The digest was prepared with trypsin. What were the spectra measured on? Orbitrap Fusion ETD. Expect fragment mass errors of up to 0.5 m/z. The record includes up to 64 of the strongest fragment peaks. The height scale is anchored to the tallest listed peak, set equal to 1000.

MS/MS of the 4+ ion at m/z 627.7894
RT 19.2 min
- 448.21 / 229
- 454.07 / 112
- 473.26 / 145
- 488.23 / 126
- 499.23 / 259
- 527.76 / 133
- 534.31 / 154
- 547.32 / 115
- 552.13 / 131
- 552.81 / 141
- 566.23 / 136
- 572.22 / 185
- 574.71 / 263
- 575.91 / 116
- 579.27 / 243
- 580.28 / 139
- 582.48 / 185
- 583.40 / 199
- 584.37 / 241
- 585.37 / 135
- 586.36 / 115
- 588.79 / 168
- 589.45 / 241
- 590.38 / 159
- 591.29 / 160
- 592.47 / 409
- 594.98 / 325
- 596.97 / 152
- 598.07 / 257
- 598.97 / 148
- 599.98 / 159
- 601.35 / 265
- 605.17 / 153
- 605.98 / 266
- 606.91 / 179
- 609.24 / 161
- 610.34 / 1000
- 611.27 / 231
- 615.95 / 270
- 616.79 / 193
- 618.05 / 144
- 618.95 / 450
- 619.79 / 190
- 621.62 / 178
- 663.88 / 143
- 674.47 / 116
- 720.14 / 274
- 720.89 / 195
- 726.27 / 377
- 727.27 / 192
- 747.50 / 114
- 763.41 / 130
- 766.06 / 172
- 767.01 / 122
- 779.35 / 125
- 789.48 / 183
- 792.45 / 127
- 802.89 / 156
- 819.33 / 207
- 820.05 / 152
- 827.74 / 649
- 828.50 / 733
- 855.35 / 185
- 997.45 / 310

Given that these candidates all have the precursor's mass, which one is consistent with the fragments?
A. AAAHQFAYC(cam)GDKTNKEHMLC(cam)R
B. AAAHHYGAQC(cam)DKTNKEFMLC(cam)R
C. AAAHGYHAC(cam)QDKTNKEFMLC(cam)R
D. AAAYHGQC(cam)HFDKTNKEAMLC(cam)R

AAAHHYGAQC(cam)DKTNKEFMLC(cam)R, option B. Per candidate, the matched b and y ions number 8 for A, 22 for B, 18 for C and 9 for D.

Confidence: very high
Peak assignments:
448.21,y3
488.23,b5
534.31,b10++
579.27,y4
663.88,y10++
726.27,y5
727.27,y5 iso1
763.41,b14++
779.35,b8
827.74,b15++
855.35,y6